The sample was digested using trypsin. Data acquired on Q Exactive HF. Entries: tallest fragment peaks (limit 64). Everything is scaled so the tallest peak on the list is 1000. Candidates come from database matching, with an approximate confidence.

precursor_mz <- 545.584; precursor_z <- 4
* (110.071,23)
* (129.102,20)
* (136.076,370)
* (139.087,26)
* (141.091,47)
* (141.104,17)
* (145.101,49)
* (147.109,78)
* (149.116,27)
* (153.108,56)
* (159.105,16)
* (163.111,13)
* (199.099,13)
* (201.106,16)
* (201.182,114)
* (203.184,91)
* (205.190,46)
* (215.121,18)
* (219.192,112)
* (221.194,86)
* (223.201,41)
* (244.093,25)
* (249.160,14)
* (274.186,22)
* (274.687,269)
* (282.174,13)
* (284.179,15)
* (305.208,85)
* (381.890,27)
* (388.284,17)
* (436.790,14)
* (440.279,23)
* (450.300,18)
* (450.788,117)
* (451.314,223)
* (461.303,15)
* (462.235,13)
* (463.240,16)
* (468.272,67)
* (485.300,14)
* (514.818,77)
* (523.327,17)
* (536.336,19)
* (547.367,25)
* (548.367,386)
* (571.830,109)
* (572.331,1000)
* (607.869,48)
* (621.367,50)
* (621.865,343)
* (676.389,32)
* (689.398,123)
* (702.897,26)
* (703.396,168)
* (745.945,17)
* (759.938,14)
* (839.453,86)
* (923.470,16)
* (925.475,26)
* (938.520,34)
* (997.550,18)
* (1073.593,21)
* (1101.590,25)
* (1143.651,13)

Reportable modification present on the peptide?
Yes, the peptide has an iTRAQ 8-plex tag on the N-terminus, an iTRAQ 8-plex tag on K2 and an iTRAQ 8-plex tag on K10.

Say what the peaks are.
y1 (451.314), y2 (548.367), y2^2 (274.687), b1 (468.272), b2^2 (450.788), b3^2 (514.818), b4 (1143.651), b4^2 (572.331), b5^2 (621.865), b6^2 (703.396), b7^2 (759.938), a1 (440.279), internal QD (244.093), internal K(itraq8)QD (676.389), Imm-Y (136.076), whole tag (305.208)

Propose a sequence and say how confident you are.
(itraq8)-YK(itraq8)QDVYLLPK(itraq8)
Probability correct: 99%
Lower-ranked matches: n/a

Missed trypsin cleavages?
Missed cleavages: 1; C-terminal to K2.

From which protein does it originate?
Adenosylhomocysteinase (A0A8C2QYR0), residues 556 to 565 (shared; other genes: 8).